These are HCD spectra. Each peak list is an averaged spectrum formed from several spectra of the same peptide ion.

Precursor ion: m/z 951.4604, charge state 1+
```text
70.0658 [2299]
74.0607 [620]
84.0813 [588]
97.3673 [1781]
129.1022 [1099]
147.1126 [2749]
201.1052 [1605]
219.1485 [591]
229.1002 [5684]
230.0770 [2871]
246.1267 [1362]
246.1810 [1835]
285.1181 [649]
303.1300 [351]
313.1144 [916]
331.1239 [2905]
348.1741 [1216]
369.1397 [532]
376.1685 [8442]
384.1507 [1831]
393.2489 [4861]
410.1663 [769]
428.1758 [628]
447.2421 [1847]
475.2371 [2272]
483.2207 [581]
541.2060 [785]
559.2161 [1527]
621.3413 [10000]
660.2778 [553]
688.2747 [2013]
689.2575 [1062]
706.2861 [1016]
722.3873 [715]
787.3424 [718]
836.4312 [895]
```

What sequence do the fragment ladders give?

The precursor sits at m/z 951.4604 with charge 1+, so the neutral mass is 950.453 Da.

y series (read from the C-terminus; start 19.018, water plus a proton):
y1 147.1126: +128.0948 = K
y2 246.1810: +99.0684 = V
y3 393.2489: +147.0679 = F
y5 621.3413: +228.0924 = a mass that would fit D + L/I, or E + V, or M + P, or N + N
y6 722.3873: +101.0460 = T
y7 836.4312: +114.0439 = N
Final y -> MH+: 115.03 = D

For the b series, read from the N-terminus and start from a proton (1.007):
b2 230.0770: +229.0697 = a mass that would fit D + N
b3 331.1239: +101.0469 = T
b4 428.1758: +97.0519 = P
b5 559.2161: +131.0403 = M
b6 706.2861: +147.0700 = F
Last b -> MH+ - H2O (whole peptide): 227.16 = a mass that would fit K + V

The peptide that matches is DNTPMFVK, with a calculated mass of 950.453 Da.

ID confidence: 99%
Fragment ions: 147.1126 y1, 246.1810 y2, 393.2489 y3, 621.3413 y5, 722.3873 y6, 836.4312 y7, 230.0770 b2, 331.1239 b3, 428.1758 b4, 559.2161 b5, 706.2861 b6, 129.1022 y1-H2O, 410.1663 b4-H2O, 541.2060 b5-H2O, 688.2747 b6-H2O, 689.2575 b6-NH3, 787.3424 b7-H2O, 303.1300 a3, 201.1052 internal-PM-CO, 229.1002 internal-PM, 376.1685 internal-PMF, 475.2371 internal-PMFV, 70.0658 imm P, 74.0607 imm T, 84.0813 imm K-NH3